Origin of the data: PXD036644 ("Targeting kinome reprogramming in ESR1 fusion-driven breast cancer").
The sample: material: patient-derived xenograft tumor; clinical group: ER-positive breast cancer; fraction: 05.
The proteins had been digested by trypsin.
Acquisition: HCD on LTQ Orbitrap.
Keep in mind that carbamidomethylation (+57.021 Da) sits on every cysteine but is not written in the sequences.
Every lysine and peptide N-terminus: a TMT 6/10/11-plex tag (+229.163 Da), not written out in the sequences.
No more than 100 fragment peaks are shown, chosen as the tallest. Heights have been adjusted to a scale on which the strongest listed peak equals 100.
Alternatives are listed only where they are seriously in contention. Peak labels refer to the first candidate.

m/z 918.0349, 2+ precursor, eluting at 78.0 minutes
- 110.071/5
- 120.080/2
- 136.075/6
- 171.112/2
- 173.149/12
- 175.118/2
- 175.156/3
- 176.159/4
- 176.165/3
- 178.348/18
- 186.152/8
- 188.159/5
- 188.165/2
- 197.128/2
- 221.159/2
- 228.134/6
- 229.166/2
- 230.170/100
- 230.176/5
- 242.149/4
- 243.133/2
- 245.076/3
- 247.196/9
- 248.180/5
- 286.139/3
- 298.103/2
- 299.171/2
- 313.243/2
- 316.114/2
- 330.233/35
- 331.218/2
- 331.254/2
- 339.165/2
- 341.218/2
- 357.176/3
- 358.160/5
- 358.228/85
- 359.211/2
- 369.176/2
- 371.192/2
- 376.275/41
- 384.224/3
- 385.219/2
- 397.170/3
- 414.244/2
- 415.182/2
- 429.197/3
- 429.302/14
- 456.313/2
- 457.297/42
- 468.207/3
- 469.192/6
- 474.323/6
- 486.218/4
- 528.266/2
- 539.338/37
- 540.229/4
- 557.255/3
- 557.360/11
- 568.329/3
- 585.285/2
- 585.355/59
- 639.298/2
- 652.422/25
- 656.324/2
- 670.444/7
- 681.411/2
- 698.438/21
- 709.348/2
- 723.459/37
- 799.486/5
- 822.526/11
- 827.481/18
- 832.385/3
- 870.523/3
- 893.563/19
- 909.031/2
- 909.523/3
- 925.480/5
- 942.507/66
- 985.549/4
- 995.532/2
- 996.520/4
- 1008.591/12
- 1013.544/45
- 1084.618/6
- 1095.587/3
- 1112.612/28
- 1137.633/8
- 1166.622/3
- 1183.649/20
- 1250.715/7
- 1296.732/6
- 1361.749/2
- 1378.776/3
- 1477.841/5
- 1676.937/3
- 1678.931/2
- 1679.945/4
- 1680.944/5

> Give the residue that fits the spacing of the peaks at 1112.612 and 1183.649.
The residue matching the gap of 71.037 is alanine (A), residue mass 71.037.

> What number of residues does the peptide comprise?
It contains 12 residues.

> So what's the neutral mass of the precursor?
1834.055 Da, calculated as (m/z − 1.00728) × 2.

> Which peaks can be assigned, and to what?
376.275	y1
539.338	y2
652.422	y3
723.459	y4
822.526	y5
893.563	y6
1008.591	y7
1137.633	y8
1250.715	y9
1378.776	y10
1477.841	y11
358.228	b1
457.297	b2
585.355	b3
698.438	b4
827.481	b5
942.507	b6
1013.544	b7
1112.612	b8
1183.649	b9
1296.732	b10
1361.749	y10-NH3
568.329	b3-NH3
681.411	b4-NH3
925.480	b6-NH3
995.532	b7-H2O
996.520	b7-NH3
1095.587	b8-NH3
1166.622	b9-NH3
330.233	a1
429.302	a2
557.360	a3
670.444	a4
799.486	a5
985.549	a7
1084.618	a8
909.031	prec-H2O++
909.523	prec-NH3++
171.112	int(AV)
228.134	int(VQ)
242.149	int(QL)
243.133	int(LE)
245.076	int(ED)
286.139	int(DAV)
298.103	int(EDA-H2O)
316.114	int(EDA)
341.218	int(VQL)
357.176	int(DAVA)
358.160	int(LED)
371.192	int(QLE)
415.182	int(EDAV)
429.197	int(LEDA)
486.218	int(QLED)
136.075	imm. Y
230.170	intact tag

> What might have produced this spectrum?
QVQLEDAVALYK
ID confidence: confident

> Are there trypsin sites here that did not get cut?
It has none.

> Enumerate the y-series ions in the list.
y1, y2, y3, y4, y5, y6, y7, y8, y9, y10 and y11.